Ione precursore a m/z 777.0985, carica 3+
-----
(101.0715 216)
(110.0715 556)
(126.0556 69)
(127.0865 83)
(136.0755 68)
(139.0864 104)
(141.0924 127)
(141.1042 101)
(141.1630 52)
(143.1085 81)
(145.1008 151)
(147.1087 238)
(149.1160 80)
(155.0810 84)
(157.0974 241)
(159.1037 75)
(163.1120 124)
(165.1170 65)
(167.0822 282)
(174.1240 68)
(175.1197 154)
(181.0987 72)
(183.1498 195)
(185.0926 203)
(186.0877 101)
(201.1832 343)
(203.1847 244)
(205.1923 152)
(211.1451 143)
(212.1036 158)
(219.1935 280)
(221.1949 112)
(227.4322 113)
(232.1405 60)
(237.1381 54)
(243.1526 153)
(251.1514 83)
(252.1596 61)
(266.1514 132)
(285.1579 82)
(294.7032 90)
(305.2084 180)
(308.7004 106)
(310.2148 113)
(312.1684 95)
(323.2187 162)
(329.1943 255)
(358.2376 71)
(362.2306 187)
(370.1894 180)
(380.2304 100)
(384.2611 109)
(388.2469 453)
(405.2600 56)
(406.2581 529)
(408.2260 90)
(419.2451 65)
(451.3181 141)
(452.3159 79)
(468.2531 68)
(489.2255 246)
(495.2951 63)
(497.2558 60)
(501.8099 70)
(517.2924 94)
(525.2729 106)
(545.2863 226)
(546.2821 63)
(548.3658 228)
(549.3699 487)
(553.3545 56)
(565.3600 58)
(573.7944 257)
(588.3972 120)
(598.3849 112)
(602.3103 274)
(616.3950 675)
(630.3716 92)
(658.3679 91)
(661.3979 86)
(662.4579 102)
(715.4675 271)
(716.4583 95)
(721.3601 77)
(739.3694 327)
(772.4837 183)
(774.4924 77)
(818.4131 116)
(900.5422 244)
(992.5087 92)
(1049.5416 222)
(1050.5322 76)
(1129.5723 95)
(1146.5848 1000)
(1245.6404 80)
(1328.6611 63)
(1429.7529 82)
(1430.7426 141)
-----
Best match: (+304.21)-TPIVGQPSVPGGPVHLC(+57.02)PGR (confidence 0.99)
Mods: an iTRAQ 8-plex tag on the N-terminus and carbamidomethylation on C17; Elemental formula: C96[13C]7H169N30[15N]O28S; Monoisotopic mass: 2328.2679 Da; Error: +2.5 ppm; Share of listed intensity explained: 55%; Cleavages seen: 16 of 19; Residues whose order the peaks leave open: P2-I3, P7-S8, P13-V14
Ion assignments: 1146.5848 -> y11, 616.3950 -> b3, 110.0715 -> immonium H, 406.2581 -> b1, 739.3694 -> y6, 167.0822 -> int. PS-H2O, 602.3103 -> y5, 715.4675 -> b4, 573.7944 -> y11++, 329.1943 -> y3, 489.2255 -> y4, 900.5422 -> b6, 157.0974 -> int. VG, 545.2863 -> int. PGGPVH, 1049.5416 -> y10, 101.0715 -> immonium Q, 185.0926 -> int. PS, 183.1498 -> int. PI-CO, 772.4837 -> b5, 370.1894 -> y6++, 212.1036 -> int. PGG, 175.1197 -> y1, 211.1451 -> int. PI, 588.3972 -> a3, 310.2148 -> int. PIV, 598.3849 -> b3-H2O, 525.2729 -> y10++, 186.0877 -> int. GQ, 312.1684 -> y3-NH3, 1129.5723 -> y11-NH3, 992.5087 -> y9, 408.2260 -> int. PGGPV, 155.0810 -> int. PG, 127.0865 -> int. PG-CO, 251.1514 -> int. HL, 1429.7529 -> y14, 285.1579 -> int. VGQ, 1245.6404 -> y12, 468.2531 -> y8++, 495.2951 -> int. PIVGQ, 232.1405 -> y2

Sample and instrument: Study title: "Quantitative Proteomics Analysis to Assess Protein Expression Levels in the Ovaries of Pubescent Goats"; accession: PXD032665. The analysed material came from Capra hircus. Experimental condition: strain: Anhui white goat; material: ovary; itraq mix: prepubertal and pubertal ovaries. Cleavage enzyme: trypsin. MS/MS acquired on Q Exactive HF.